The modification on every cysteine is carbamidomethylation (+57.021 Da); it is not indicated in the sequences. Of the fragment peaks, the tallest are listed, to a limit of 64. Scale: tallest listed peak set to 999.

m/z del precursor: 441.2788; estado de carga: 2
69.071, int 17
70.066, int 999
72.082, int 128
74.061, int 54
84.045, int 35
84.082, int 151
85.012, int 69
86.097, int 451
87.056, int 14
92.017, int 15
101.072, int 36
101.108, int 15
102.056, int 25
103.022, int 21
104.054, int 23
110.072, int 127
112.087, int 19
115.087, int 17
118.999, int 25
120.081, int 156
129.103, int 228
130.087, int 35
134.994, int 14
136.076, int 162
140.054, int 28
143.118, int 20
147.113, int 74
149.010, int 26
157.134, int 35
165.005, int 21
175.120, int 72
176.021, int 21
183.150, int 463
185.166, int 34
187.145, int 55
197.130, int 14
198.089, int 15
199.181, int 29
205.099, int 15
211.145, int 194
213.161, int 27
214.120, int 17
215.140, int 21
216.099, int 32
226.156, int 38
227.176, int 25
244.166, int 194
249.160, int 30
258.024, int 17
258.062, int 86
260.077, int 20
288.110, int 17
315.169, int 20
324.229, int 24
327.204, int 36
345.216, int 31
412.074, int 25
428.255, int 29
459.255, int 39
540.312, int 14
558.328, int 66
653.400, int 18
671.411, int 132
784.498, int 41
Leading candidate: PLIVNTPK
Confidence: very strong
Also possible: none found
Modified residues: none
Chemical formula: C41H72N10O11
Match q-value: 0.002
Interpreted peaks: 147.11 y(1), 244.17 y(2), 345.22 y(3), 459.26 y(4), 558.33 y(5), 671.41 y(6), 784.50 y(7), 211.15 b(2), 324.23 b(3), 129.10 y(1)-18, 130.09 y(1)-17, 226.16 y(2)-18, 327.20 y(3)-18, 540.31 y(5)-18, 653.40 y(6)-18, 183.15 a(2), 185.17 IV-28 internal, 198.09 NT-18 internal, 199.18 LI-28 internal, 213.16 IV internal, 214.12 VN internal, 216.10 NT internal, 227.18 LI internal, 315.17 VNT internal, 428.26 IVNT internal, 70.07 Imm-P, 72.08 Imm-V, 74.06 Imm-T, 84.08 Imm-K-17, 86.10 Imm-L/I, 87.06 Imm-N, 101.11 Imm-K

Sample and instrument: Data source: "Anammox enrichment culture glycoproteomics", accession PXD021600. Organisms in this study: Candidatus Kuenenia stuttgartensis and Candidatus Brocadia sapporoensis. Experimental condition: material: enrichment culture biomass. Digest: trypsin. Acquisition: HCD on Q Exactive.